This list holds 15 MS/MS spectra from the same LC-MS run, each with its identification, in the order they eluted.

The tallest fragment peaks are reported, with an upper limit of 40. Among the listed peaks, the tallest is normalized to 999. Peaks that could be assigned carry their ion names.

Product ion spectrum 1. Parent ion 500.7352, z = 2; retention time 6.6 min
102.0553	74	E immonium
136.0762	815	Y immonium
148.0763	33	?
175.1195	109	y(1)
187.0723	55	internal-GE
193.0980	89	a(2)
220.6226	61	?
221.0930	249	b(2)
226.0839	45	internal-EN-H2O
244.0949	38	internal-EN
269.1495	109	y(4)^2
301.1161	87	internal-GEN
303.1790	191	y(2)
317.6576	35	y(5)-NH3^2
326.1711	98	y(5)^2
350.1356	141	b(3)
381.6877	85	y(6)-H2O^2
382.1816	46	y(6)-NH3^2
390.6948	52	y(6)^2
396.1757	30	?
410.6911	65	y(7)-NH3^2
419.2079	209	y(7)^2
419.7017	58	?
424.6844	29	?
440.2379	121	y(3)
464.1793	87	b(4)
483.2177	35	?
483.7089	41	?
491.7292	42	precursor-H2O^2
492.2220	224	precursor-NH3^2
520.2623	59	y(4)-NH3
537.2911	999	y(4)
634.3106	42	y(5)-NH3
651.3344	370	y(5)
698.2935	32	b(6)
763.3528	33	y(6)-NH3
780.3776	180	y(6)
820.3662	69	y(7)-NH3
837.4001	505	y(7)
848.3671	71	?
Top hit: YGENPHQR
Confidence: very high
Molecular formula: C42H61N15O14
Precursor error: +3.6 ppm
Bond coverage: 7 of 7
Neutral mass: 999.456 Da

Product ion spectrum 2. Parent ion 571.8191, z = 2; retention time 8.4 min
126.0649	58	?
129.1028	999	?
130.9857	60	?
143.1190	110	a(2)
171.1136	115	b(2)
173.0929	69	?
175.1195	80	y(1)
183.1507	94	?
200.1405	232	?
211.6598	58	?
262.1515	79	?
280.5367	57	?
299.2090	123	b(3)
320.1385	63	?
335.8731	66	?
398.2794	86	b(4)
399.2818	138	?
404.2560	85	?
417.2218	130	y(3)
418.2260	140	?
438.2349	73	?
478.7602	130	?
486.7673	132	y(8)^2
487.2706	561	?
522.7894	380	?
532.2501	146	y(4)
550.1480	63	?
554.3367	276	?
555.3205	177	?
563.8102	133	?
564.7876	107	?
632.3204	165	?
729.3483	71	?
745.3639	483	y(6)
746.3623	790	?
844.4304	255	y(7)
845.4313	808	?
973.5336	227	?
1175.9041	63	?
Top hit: VAKVNVDQNR
Confidence: very high
Molecular formula: C47H83N17O16
Precursor error: +2.9 ppm
Bond coverage: 6 of 9
Neutral mass: 1141.624 Da

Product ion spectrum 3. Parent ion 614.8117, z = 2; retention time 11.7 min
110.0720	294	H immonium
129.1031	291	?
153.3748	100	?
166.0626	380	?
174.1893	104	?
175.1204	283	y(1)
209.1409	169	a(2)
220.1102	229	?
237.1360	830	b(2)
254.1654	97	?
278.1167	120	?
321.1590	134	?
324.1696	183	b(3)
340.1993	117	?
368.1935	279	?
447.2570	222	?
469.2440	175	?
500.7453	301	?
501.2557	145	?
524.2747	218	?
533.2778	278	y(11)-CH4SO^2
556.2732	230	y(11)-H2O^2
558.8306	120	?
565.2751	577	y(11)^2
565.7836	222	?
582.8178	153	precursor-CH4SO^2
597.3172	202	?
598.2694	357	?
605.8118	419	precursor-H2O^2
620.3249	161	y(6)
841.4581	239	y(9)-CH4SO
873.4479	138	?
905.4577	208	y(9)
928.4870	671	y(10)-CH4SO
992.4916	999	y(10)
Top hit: VHSGIDM(ox)GAGIR
Confidence: high
Molecular formula: C50H85N17O17S
Precursor error: +4.8 ppm
Bond coverage: 5 of 11
Neutral mass: 1227.609 Da

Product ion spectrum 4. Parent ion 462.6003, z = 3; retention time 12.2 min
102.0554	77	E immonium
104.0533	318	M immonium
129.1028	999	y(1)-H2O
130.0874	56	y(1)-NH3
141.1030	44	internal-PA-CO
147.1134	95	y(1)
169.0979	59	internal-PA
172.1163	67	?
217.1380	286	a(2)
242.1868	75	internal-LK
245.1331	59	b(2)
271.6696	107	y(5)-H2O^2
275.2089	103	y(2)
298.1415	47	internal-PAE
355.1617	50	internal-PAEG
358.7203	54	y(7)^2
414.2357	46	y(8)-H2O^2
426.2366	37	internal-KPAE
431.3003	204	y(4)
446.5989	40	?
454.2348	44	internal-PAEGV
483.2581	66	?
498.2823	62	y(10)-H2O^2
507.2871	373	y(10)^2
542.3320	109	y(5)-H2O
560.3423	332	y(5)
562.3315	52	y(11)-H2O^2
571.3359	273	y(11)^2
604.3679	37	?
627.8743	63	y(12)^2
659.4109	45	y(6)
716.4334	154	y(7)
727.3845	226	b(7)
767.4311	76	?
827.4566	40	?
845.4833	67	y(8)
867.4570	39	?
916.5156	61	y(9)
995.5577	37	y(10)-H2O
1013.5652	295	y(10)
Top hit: MLKPAEGVEGVKK
Confidence: very high
Molecular formula: C61H108N16O18S
Precursor error: +3.1 ppm
Bond coverage: 11 of 12
Neutral mass: 1384.779 Da

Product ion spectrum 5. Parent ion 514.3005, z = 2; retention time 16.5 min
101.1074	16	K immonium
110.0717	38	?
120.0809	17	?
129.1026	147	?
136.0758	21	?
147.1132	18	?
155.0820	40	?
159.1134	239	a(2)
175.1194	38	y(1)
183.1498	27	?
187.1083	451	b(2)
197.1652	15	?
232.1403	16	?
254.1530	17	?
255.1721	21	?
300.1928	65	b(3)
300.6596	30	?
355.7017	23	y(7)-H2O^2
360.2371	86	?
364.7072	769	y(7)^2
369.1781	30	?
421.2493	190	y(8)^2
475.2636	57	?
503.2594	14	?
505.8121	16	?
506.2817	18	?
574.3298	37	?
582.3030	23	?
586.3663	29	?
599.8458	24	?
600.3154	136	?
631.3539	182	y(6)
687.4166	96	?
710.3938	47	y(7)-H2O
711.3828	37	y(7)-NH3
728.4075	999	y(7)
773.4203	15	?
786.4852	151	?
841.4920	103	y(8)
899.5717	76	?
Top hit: VSLPAGAEKR
Confidence: high
Molecular formula: C44H78N14O14
Precursor error: +4.1 ppm
Bond coverage: 4 of 9
Neutral mass: 1026.586 Da

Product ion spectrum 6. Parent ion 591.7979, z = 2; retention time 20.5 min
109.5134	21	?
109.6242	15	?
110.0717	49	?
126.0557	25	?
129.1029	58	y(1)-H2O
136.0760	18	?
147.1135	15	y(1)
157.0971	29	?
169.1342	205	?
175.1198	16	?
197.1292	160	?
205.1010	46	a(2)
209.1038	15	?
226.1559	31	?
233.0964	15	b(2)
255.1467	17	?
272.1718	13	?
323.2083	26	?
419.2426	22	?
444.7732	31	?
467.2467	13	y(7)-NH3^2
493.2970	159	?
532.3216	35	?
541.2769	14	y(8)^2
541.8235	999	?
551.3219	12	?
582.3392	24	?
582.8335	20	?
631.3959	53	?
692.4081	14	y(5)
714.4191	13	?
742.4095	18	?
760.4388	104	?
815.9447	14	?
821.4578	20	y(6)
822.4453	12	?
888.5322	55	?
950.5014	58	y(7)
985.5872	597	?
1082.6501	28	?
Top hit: TMEEFERLK
Confidence: high
Molecular formula: C51H83N13O17S
Precursor error: +5.2 ppm
Bond coverage: 5 of 8
Neutral mass: 1181.581 Da
Likely interfering peptide: VPPKEVLFPR (2+, m/z 591.36): 175.1198 is y(1), 197.1292 is b(2), 272.1718 is y(2), 419.2426 is y(3), 551.3219 is b(5), 631.3959 is y(5), 760.4388 is y(6), 888.5322 is y(7), 985.5872 is y(8)

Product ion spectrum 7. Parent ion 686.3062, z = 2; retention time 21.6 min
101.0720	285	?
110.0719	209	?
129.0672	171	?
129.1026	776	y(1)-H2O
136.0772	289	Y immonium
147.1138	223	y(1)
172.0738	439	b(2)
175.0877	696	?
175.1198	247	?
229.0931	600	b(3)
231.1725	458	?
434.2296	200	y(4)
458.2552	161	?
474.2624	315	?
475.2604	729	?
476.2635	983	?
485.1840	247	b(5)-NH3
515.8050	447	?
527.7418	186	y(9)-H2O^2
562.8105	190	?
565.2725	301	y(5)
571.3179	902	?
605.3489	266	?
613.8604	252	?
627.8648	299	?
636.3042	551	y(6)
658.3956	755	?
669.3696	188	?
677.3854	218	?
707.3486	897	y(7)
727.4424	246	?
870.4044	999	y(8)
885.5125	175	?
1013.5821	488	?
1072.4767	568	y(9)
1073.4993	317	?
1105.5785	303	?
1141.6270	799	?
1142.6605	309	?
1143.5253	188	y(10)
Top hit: NGGAW(ox)YAAMGTEK
Confidence: very high
Molecular formula: C59H86N16O20S
Precursor error: +3.9 ppm
Bond coverage: 9 of 12
Neutral mass: 1370.598 Da

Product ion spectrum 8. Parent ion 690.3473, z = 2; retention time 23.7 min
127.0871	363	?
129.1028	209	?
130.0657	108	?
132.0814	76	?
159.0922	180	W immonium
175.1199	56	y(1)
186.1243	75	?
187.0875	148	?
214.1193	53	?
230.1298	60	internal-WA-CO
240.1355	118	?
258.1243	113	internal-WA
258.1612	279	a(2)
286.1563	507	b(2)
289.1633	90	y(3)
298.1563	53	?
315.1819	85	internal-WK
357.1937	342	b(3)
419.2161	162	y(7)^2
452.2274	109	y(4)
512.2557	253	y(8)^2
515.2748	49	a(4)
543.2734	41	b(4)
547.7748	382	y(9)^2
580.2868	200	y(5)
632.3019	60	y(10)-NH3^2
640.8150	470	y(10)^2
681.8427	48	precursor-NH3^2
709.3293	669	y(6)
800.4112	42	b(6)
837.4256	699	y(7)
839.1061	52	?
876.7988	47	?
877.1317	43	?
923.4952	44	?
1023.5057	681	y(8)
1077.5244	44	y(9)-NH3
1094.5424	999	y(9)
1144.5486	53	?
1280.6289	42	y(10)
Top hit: VWAWKEQYGGR
Confidence: very high
Molecular formula: C65H90N18O16
Precursor error: +1.3 ppm
Bond coverage: 9 of 10
Neutral mass: 1378.680 Da

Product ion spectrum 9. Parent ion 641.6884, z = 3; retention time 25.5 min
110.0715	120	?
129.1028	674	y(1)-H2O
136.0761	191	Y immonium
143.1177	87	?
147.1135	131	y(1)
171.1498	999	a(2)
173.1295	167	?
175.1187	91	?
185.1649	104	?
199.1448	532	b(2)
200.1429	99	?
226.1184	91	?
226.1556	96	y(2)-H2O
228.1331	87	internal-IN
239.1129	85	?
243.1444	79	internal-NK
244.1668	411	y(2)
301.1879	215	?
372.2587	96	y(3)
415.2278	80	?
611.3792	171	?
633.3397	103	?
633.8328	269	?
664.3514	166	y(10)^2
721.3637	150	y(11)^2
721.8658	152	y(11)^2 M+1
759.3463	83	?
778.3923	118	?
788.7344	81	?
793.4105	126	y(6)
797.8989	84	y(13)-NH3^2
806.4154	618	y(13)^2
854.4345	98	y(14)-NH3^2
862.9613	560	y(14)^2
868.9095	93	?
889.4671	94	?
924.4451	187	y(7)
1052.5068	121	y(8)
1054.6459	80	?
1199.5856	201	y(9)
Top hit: VVIGINKFQMEYEKPK
Confidence: very high
Molecular formula: C89H143N21O24S
Precursor error: +5.1 ppm
Bond coverage: 11 of 15
Neutral mass: 1922.043 Da

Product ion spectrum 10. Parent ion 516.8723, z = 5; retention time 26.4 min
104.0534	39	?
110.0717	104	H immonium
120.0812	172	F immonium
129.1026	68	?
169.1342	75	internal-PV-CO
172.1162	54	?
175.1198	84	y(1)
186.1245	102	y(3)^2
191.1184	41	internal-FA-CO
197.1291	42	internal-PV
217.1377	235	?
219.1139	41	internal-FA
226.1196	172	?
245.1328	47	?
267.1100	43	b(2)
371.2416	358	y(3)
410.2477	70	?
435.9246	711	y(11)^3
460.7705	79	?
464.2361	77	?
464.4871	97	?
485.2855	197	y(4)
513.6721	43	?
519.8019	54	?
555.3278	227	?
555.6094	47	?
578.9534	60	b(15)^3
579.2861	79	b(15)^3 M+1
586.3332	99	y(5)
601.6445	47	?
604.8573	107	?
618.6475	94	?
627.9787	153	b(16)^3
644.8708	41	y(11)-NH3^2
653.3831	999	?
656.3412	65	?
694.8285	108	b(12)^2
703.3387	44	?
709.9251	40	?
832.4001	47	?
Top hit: HEEVEHAKEEGIKFAFLTNPVR
Confidence: high
Molecular formula: C116H178N32O35
Precursor error: +4.6 ppm
Bond coverage: 9 of 21
Neutral mass: 2579.325 Da

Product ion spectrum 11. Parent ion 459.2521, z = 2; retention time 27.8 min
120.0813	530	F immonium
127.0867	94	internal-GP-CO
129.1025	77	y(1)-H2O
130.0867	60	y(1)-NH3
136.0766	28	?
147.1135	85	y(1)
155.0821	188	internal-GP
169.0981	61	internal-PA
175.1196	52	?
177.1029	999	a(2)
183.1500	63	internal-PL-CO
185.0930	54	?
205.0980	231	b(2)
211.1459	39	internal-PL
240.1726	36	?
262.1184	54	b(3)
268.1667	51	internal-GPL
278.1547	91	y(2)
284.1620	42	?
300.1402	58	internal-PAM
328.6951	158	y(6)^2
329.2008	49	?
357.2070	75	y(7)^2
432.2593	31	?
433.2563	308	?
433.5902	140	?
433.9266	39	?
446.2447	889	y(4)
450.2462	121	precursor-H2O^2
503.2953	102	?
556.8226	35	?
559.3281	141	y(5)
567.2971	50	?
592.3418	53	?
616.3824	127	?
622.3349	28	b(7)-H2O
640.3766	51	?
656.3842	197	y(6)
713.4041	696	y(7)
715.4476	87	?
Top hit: GFGPLPAMK
Confidence: very high
Molecular formula: C43H68N10O10S
Precursor error: +6.1 ppm
Bond coverage: 6 of 8
Neutral mass: 916.490 Da

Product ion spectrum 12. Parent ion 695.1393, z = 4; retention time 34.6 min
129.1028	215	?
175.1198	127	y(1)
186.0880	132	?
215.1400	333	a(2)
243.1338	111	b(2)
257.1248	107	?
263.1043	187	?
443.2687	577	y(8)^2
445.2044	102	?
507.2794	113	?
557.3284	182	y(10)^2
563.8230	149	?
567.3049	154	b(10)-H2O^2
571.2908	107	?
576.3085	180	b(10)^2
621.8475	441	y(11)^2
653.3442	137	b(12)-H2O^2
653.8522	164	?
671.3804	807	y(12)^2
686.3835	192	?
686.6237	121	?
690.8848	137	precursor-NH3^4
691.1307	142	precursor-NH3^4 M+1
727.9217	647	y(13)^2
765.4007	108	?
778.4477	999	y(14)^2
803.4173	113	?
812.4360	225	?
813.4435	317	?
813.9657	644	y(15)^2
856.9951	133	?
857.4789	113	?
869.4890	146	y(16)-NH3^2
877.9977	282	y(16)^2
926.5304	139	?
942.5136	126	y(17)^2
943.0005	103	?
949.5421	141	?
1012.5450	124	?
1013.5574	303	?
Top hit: EILKHSSVEQATLVEIDERVIAAAR
Confidence: very high
Molecular formula: C120H205N35O40
Precursor error: +7.1 ppm
Bond coverage: 11 of 24
Neutral mass: 2776.528 Da

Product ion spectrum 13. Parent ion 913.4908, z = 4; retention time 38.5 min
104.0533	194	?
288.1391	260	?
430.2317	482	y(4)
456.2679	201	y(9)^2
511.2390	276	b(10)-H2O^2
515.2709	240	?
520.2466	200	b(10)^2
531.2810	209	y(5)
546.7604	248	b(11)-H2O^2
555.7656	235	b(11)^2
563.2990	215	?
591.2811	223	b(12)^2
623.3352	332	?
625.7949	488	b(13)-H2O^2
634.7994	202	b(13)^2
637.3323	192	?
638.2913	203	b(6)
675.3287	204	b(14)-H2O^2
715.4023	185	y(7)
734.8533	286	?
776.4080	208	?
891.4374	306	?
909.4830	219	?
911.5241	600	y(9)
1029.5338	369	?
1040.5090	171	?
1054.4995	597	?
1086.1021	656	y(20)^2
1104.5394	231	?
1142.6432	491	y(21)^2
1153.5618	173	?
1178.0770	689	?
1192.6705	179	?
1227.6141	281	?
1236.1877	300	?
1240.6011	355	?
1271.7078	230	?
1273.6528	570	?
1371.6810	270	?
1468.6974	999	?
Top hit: SGEHQVSLNSAASVIGALDKDRYEVIPVAITPEGK
Confidence: high
Molecular formula: C159H260N44O54
Precursor error: +10.7 ppm
Bond coverage: 11 of 34
Neutral mass: 3649.934 Da
Likely interfering peptide: VGMVFQRPNPFPMSVYDNVAYGPR (3+, m/z 914.45): 288.1391 is b(3), 563.2990 is y(5), 776.4080 is y(7), 891.4374 is y(8), 1029.5338 is b(9), 1054.4995 is y(9), 1240.6011 is y(11), 1273.6528 is b(11), 1468.6974 is y(13)

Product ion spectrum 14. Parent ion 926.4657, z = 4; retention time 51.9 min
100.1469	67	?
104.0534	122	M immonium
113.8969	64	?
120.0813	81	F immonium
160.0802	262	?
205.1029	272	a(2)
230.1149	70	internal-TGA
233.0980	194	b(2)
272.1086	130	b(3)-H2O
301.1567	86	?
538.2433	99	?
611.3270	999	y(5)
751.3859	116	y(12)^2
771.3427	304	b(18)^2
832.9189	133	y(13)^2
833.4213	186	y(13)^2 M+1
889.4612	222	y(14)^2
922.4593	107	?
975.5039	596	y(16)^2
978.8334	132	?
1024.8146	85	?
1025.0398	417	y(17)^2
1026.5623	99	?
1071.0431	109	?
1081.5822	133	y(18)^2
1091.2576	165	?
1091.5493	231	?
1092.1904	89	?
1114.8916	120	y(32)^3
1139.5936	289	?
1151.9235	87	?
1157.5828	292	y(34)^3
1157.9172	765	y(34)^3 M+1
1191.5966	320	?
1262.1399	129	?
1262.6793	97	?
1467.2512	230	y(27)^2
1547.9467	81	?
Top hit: MTGAAGSGHPGGSLSSADIVTALYFEVMRIDPQNPR
Confidence: high
Molecular formula: C159H252N46O52S2
Precursor error: +11.0 ppm
Bond coverage: 10 of 35
Neutral mass: 3701.834 Da

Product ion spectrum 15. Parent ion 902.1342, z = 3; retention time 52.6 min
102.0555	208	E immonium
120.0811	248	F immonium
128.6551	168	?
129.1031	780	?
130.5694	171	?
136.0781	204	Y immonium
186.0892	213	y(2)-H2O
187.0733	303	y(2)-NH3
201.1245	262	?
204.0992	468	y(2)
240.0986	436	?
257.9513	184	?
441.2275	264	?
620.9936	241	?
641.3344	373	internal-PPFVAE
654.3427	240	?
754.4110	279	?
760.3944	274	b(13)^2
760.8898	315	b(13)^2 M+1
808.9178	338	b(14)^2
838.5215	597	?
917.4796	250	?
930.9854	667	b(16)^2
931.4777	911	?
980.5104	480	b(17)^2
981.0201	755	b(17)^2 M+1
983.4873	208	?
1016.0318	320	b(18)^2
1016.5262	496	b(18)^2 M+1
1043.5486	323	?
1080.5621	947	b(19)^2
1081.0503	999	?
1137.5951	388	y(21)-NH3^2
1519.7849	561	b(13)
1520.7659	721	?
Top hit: YYSPAIHRAAFELPPFVAELVEQG
Confidence: high
Molecular formula: C128H186N30O35
Precursor error: +4.1 ppm
Bond coverage: 7 of 23
Neutral mass: 2703.381 Da

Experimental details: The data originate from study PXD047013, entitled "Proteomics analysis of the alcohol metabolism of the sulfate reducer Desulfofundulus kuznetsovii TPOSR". The specimen is from Desulfofundulus sp. TPOSR. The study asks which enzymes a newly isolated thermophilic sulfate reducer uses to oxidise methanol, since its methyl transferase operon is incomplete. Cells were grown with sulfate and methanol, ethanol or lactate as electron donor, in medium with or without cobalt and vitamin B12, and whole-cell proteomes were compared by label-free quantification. Sample conditions: strain: TPOSR (DSM 110707); genome: GCF_011393055.1; material: cells; treatment: lactate (20 mM) as electron donor; time: mid-exponential phase. Protein cleavage by trypsin. Note that the data were acquired on Orbitrap Exploris 480 with HCD fragmentation.